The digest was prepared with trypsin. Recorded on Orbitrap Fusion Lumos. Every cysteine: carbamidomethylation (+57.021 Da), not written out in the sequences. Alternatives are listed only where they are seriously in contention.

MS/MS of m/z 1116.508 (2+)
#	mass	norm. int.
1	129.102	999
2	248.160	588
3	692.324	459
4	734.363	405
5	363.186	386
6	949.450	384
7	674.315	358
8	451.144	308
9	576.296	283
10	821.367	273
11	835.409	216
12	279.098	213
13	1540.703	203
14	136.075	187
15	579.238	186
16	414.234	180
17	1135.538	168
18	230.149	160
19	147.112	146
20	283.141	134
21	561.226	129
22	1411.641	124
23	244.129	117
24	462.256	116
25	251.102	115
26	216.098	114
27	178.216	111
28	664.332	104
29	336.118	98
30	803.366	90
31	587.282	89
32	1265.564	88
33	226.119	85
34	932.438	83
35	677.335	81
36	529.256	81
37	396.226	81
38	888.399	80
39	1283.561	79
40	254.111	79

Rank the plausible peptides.
YDGDKIEFEWNTGTNVDTK
Est. probability: 0.99

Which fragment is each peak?
129.102 y1-H2O
248.160 y2
692.324 b6
734.363 y7
363.186 y3
949.450 y9
674.315 b6-H2O
451.144 b4
576.296 y5
821.367 b7
835.409 y8
279.098 b2
1540.703 y13
136.075 imm. Y
579.238 b5
414.234 int. GDKI
1135.538 y10
230.149 y2-H2O
147.112 y1
561.226 b5-H2O
1411.641 y12
244.129 int. DK
462.256 y4
251.102 a2
216.098 int. NT
664.332 a6
336.118 b3
803.366 b7-H2O
1265.564 b10-H2O
932.438 y9-NH3
677.335 y6
1283.561 b10

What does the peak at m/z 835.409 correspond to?
At m/z 835.409 the ion is y8, which denotes the last 8 residues (TGTNVDTK), charge 1+.

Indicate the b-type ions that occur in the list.
b2, b3, b4, b5, b6, b7 and b10.

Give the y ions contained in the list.
y1, y2, y3, y4, y5, y6, y7, y8, y9, y10, y12 and y13.